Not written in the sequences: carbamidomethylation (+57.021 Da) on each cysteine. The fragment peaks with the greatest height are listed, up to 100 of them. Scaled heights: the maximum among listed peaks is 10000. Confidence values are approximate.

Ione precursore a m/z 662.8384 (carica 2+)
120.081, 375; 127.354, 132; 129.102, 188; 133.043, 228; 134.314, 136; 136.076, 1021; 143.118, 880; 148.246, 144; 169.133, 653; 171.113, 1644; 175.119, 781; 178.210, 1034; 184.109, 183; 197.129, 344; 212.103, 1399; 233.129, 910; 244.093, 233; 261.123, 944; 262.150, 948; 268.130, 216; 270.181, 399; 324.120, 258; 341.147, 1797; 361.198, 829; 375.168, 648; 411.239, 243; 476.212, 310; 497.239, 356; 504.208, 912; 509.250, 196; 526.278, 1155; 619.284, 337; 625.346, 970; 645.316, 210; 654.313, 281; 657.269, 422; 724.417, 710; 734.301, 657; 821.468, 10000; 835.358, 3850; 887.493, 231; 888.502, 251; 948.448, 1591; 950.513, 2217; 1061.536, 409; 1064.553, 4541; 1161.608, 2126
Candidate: YPNEPVVGFFR (99%)
Modifications: none | Calculated mass: 1323.6612 Da | Precursor error: +0.8 ppm | Intensity explained: 68% | Cleavages seen: 8 of 10 | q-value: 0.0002 | Precursor neutral mass: 1323.662 Da
Identified fragments: 821.468: y7 | 1064.553: y9 | 950.513: y8 | 1161.608: y10 | 341.147: int. PNE | 212.103: int. PN | 526.278: y4 | 136.076: immonium Y | 625.346: y5 | 261.123: b2 | 504.208: b4 | 233.129: a2 | 175.119: y1 | 724.417: y6 | 169.133: int. PV-28 | 375.168: b3 | 120.081: immonium F | 197.129: int. PV | 476.212: a4 | 411.239: y7^2 | 244.093: int. NE | 509.250: y4-17 | 184.109: int. PN-28

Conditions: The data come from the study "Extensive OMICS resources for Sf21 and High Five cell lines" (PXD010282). The study's record names Spodoptera frugiperda and Trichoplusia ni. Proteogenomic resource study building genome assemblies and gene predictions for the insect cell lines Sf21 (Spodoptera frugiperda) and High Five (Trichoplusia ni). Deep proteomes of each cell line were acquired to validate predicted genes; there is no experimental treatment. Conditions of this sample: strain: High Five; material: cells; extract: tryptic peptides, high pH reversed-phase prefractionated; method: MaxQuant Andromeda peak list, HCD FTMS. Proteolysis: trypsin. The software merged each recognised isotope cluster into one peak at charge 1.